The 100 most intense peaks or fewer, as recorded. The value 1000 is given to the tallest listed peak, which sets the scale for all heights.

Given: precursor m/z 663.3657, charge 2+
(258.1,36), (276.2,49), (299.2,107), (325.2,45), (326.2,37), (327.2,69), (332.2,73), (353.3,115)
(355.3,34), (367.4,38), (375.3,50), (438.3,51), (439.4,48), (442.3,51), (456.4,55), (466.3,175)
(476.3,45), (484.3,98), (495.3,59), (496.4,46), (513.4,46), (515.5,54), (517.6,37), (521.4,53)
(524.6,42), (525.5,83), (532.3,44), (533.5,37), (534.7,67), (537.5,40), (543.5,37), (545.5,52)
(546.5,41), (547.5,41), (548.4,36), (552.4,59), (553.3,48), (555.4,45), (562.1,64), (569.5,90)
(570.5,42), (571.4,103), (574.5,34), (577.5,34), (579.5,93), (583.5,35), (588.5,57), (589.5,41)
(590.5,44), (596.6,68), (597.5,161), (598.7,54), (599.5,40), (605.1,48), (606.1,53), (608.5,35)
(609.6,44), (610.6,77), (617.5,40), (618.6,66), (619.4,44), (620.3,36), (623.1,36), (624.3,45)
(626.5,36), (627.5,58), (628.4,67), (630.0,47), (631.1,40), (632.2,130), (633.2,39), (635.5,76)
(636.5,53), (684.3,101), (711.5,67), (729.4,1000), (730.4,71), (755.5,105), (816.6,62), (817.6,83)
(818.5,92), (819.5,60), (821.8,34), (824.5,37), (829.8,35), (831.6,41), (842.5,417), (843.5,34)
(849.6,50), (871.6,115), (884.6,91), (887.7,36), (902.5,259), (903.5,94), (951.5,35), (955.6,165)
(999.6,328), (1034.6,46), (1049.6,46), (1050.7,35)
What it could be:
1. EGALLLPHFNSK: almost certain, 99%
Elemental formula: C61H96N16O17
Theoretical neutral mass: 1324.7139 Da
Cleavages seen: 5 of 11
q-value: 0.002
Precursor neutral mass: 1324.717 Da
Residues the ladder does not order: E1-A3, P7-H8, F9-K12
Fragment ions:
y6: 729.4
y7: 842.5
b5-H2O: 466.3
y8: 955.6
b6: 597.5
b4-H2O: 353.3
b5: 484.3
b6-H2O: 579.5
y6+i: 730.4
y4: 495.3
a5: 456.4
b6+i: 598.7
b8: 831.6
y7-H2O: 824.5
b3: 258.1
y7+i: 843.5

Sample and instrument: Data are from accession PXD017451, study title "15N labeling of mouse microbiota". The study follows the in vivo turnover of gut microbiota proteins in mice by feeding a 15N-labelled diet and collecting stool over 10 time points. Heavy-labelled samples were mixed 1:1 with an unlabelled day 0 reference and analysed by metaproteomics with protein stable isotope probing. Experimental condition: organism: Mus musculus gut microbiota; material: stool; treatment: 15N-labelled diet; mixture: labelled sample plus unlabelled day 0 reference. Digestion enzyme: trypsin. Which instrument and fragmentation? LTQ Orbitrap Elite and CID. Fragment tolerance: 0.5 m/z.